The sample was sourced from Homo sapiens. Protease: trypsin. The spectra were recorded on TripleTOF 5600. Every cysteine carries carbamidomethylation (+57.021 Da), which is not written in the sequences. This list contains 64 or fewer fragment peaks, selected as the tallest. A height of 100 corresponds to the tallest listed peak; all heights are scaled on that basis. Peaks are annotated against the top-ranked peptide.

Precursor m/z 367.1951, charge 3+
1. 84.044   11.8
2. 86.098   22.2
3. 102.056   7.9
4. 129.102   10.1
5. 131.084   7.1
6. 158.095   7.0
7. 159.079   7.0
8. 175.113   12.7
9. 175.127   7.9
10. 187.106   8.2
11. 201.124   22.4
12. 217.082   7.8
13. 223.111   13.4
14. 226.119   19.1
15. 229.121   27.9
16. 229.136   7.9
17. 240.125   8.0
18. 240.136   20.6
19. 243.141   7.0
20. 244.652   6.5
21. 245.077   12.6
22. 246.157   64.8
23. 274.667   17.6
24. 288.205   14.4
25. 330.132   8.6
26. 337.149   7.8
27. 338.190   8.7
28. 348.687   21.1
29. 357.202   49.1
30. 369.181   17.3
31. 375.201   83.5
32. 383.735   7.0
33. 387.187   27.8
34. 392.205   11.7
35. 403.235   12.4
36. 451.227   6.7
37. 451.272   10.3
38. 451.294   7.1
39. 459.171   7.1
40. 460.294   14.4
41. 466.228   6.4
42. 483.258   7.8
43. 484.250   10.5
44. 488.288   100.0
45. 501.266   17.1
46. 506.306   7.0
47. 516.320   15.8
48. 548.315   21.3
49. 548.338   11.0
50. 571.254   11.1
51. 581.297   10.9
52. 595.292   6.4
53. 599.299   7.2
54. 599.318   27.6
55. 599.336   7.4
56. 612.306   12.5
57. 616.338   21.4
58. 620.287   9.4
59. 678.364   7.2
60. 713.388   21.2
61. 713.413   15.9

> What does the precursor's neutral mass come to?
1098.563 Da, i.e. (m/z − 1.00728) × 3.

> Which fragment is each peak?
y(2)+ +AR 246.16; y(3)+ +E 375.20; y(4)+ +L 488.29; y(5)+ +Q 616.34; y(6)+ +P 713.39; y(6)++ 357.20; b(2)+ +GT 159.08; b(4)+ +VE 387.19; b(6)+ +PQ 612.31; y(1)-NH3+ 158.10; y(5)-NH3+ 599.32; y(6)-NH3++ 348.69; b(3)-H2O+ 240.14; b(4)-H2O+ 369.18; b(5)-H2O+ 466.23; a(2)+ 131.08; int TV 201.12; int PQ 226.12; int VE 229.12; immonium E-H2O 84.04; immonium L/I 86.10; immonium E 102.06

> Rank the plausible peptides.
{"GTVEPQLEAR": 0.99}

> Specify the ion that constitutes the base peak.
Identity of m/z 488.288: y(4)+ - the last 4 residues (LEAR), charge 1+.

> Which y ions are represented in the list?
y2, y3, y4, y5 and y6.

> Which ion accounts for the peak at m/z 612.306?
What appears at m/z 612.306 is b(6)+, namely the first 6 residues (GTVEPQ), charge 1+.

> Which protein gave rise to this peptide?
Filamin-A (FLNA, P21333), residues 428 to 437.